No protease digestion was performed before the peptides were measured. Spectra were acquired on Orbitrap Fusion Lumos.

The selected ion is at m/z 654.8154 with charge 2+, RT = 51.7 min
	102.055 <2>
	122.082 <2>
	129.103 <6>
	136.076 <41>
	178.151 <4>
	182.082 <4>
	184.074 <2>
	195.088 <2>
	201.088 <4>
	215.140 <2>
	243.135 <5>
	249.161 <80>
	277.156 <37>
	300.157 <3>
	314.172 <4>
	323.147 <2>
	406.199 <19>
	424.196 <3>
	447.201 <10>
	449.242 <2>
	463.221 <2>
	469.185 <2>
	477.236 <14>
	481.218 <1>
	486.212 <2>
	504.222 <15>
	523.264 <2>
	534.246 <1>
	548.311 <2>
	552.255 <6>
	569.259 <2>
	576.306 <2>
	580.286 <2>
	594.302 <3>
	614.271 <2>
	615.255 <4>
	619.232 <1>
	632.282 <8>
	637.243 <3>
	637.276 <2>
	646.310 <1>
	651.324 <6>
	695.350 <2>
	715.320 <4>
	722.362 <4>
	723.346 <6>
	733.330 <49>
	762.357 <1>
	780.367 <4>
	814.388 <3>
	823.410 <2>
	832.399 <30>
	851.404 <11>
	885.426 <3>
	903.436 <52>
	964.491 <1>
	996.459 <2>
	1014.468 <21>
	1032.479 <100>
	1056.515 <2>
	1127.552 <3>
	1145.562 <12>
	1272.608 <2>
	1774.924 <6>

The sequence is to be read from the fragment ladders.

At charge 2+, a precursor m/z of 654.8154 gives a neutral mass of 1307.616 Da.

y-ion series, C-terminus onward, starting at 19.018 (water plus a proton):
y1 182.082: +163.064 = Y
y(n) 447.201: +265.119 = a gap that may be H + Q (this step gives no order)
y(n) 504.222: +57.021 = G
y(n) 632.282: +128.060 = Q
y(n) 733.330: +101.048 = T
y(n) 832.399: +99.069 = V
y(n) 903.436: +71.037 = A
y(n) 1032.479: +129.043 = E
y(n) 1145.562: +113.083 = L/I
Gap between the last y ion and the whole peptide (MH+): 163.06 = Y

Start at 1.007 (a proton) and follow the b series from the N-terminus:
b2 277.156: +276.149 = a gap that may be L/I + Y (this step gives no order)
b3 406.199: +129.043 = E
b4 477.236: +71.037 = A
b5 576.306: +99.070 = V
b(n) 1056.515: +480.209 = an unresolved gap
b(n) 1127.552: +71.037 = A
Remaining mass between the last b ion and MH+ - H2O: 163.06 = Y

b 1056.515 plus y 447.201 differs from the neutral mass plus two protons by 194.09 = a gap that may be G + H (this step gives no order)

Combined: YLEAVTQG[194.09 Da]AY. These steps give only the mass of each gap. Any L could be I.

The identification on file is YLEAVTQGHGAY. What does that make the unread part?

Gap 194.09 -> HG (194.080)
Its calculated mass is 1307.615 Da, and the precursor gives 1307.616.

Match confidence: 0.99
Annotated peaks:
y1 +Y 182.082
y4 +HGA 447.201
y5 +G 504.222
y6 +Q 632.282
y7 +T 733.330
y8 +V 832.399
y9 +A 903.436
y10 +E 1032.479
y11 +L 1145.562
b2 +YL 277.156
b3 +E 406.199
b4 +A 477.236
b5 +V 576.306
b10 1056.515
b11 +A 1127.552
y6-NH3 615.255
y7-H2O 715.320
y8-H2O 814.388
y9-H2O 885.426
y10-H2O 1014.468
a2 249.161
a4 449.242
a5 548.311
p-NH3 2+ 646.310
internal GH 195.088
internal EA 201.088
internal LE-CO 215.140
internal LE 243.135
internal EAV 300.157
internal LEA 314.172
internal QGH 323.147
internal TQGH 424.196
E immonium 102.055
Y immonium 136.076